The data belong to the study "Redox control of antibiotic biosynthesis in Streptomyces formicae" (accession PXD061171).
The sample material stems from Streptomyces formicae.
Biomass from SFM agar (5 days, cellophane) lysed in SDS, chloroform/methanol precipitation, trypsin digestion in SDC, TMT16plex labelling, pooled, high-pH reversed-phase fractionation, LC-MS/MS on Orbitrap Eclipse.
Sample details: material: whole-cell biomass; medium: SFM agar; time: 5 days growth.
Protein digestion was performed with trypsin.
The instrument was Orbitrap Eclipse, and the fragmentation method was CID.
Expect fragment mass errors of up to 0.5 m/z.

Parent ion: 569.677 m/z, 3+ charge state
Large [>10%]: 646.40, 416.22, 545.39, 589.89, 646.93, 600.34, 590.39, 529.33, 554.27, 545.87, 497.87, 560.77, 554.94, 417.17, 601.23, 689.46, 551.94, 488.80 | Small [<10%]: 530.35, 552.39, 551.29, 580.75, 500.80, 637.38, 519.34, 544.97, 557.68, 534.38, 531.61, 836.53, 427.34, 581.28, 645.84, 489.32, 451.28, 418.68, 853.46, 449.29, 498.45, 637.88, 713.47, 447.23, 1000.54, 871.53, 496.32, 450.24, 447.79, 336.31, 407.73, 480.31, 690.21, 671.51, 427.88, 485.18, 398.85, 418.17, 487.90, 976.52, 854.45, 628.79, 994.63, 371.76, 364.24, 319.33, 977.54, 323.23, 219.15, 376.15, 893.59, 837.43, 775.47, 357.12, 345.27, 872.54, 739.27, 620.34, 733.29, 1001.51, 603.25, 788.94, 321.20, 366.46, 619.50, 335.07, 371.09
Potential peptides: {"[TMTpro]-LATVFGTLALPSGR": "99%"}
Modifications: a TMTpro tag on the N-terminus | Monoisotopic mass: 1706.0051 Da | Cleavages seen: 9 of 13 | Protein match: HTH cro/C1-type domain-containing protein (KY5_7750, A0A291QMI3) | Protein positions: 1070-1083
Peak annotations: 646.40: b_10^2, 416.22: y_4, 545.39: b_8-H2O^2, 589.89: b_9^2, 600.34: y_6, 590.39: b_3, 529.33: y_5, 554.27: b_8^2, 497.87: b_7^2, 417.17: y_4 isotope, 601.23: y_6 isotope, 689.46: b_4, 488.80: b_7-H2O^2, 530.35: y_5 isotope, 500.80: y_10-H2O^2, 836.53: b_5, 489.32: b_2, 853.46: y_9-H2O, 713.47: y_7, 1000.54: y_10-H2O, 871.53: y_9, 407.73: y_8^2, 671.51: b_4-H2O, 854.45: y_9-H2O isotope, 837.43: b_5 isotope, 872.54: y_9 isotope, 1001.51: y_10-H2O isotope